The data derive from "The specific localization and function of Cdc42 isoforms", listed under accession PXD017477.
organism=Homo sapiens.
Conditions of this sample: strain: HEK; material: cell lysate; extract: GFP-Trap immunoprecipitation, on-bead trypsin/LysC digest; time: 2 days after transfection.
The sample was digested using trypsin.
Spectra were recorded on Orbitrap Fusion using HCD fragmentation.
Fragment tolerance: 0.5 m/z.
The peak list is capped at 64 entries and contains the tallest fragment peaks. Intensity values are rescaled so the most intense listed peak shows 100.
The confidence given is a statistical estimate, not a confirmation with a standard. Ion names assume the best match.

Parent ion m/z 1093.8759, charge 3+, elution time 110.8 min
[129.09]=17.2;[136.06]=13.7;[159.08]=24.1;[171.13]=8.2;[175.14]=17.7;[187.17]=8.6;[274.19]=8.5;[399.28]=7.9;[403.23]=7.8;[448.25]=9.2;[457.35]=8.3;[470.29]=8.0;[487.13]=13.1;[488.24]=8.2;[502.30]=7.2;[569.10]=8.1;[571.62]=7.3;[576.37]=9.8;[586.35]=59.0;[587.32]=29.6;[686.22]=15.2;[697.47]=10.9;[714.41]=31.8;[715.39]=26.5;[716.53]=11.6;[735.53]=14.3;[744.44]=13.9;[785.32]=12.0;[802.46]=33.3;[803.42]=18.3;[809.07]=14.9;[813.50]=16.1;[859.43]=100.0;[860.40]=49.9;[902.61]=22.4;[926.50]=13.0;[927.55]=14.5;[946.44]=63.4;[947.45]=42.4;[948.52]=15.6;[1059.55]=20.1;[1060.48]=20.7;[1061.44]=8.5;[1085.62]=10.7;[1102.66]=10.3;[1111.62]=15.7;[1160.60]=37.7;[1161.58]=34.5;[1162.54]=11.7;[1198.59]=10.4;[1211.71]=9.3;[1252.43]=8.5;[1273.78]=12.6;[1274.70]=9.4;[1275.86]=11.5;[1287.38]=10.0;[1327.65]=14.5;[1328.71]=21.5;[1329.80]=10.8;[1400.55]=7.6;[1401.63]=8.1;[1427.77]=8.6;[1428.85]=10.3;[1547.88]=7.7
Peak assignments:
175.14 → y1
274.19 → y2
448.25 → y4
576.37 → y5
802.46 → y7
859.43 → y8
946.44 → y9
1059.55 → y10
1160.60 → y11
1273.78 → y12
457.35 → b4
1400.55 → b13
744.44 → b14^2+
1060.48 → b19^2+
785.32 → y7-NH3
809.07 → b15-H2O^2+
159.08 → imm(W)
803.42 → y7 M+1
860.40 → y8 M+1
947.45 → y9 M+1
1161.58 → y11 M+1
1274.70 → y12 M+1
1401.63 → b13 M+1
Shortlist: {"EETPSNRGESTVLSFVSWLTLSGPEQSSVR": 0.90}
Elemental formula: C141H223N39O51 | Calculated monoisotopic mass: 3278.6055 Da | Error: +0.1 ppm | Share of listed intensity explained: 50% | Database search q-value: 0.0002 | Protein match: Golgi-specific brefeldin A-resistance guanine nucleotide exchange factor 1 (GBF1, Q92538) | Position in protein: 1066-1095 | Order not shown by the fragments: E1-P4, S5-L13, F15-W18, P24-E25